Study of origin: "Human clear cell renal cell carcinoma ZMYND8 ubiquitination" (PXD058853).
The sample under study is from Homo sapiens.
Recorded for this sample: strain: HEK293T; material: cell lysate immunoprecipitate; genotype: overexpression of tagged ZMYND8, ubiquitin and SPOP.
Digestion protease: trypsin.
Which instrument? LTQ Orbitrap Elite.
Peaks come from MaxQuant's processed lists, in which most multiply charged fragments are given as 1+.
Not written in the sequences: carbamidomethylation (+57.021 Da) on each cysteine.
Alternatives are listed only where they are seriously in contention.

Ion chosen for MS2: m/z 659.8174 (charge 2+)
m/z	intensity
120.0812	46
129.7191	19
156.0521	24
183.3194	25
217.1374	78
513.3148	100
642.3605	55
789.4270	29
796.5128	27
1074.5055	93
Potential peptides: {"SPTEDFRQLPE": "50%", "other": "50%"}
Assigned peaks: Imm-F (120.08), y5 (642.36), y6 (789.43), b9 (1074.51)